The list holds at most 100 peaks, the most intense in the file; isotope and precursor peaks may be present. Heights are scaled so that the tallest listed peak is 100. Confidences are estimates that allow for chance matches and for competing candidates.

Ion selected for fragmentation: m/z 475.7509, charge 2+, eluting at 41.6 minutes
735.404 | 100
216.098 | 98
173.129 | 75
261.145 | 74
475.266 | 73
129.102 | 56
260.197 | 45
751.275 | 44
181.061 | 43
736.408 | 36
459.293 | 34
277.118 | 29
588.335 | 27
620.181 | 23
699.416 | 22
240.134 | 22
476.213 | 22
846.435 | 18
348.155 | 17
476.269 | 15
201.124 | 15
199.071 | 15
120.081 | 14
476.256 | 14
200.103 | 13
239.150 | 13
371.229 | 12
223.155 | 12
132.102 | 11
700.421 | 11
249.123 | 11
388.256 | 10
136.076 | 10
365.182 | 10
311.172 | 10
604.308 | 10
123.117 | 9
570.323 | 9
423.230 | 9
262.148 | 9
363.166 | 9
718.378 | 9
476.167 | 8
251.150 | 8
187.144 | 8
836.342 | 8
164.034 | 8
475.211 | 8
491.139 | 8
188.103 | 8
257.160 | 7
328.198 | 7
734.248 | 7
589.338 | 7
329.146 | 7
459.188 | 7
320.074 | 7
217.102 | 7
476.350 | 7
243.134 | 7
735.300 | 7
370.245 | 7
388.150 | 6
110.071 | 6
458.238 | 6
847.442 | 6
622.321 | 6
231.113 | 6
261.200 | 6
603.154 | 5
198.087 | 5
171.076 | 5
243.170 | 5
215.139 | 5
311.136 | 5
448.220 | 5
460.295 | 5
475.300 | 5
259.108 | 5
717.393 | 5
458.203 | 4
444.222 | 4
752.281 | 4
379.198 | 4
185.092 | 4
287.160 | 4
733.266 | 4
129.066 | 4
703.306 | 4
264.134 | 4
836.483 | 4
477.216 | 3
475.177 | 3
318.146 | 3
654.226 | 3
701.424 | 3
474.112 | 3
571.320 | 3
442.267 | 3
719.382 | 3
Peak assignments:
y1 +I	132.10
y2 +K	260.20
y3 +Q	388.26
y4 +A	459.29
y5 +E	588.34
y6 +F	735.40
b2 +SQ	216.10
b3 +F	363.17
y2-NH3	243.17
y3-H2O	370.25
y3-NH3	371.23
y4-NH3	442.27
y5-H2O	570.32
y6-H2O	717.39
y6-NH3	718.38
y7-NH3	846.44
y7-H2O²⁺	423.23
b2-H2O	198.09
b2-NH3	199.07
a2	188.10
internal EAQ-H2O	311.14
internal AQK	328.20
internal EAQ	329.15
internal FEA	348.16
internal QFEA	476.21
imm(F)	120.08
b2 isotope	217.10
y2 isotope	261.20
y4 isotope	460.30
y5 isotope	589.34
y6-NH3 isotope	719.38
y6 isotope	736.41
y7-NH3 isotope	847.44
ID: SQFEAQKI
Match probability: 99%
PTMs: none; Chemical formula: C42H67N11O14; Monoisotopic mass: 949.4869 Da; Intensity explained: 40%; Bond coverage: 6 of 7; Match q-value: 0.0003; Taxon: Homo sapiens; Order taken from the database: S1-Q2

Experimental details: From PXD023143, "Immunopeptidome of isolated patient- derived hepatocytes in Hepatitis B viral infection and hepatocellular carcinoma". The sample was obtained from Homo sapiens. Proteolytic digestion was not part of the sample preparation. The mass spectrometer used was Orbitrap Fusion Lumos, with HCD as the fragmentation method.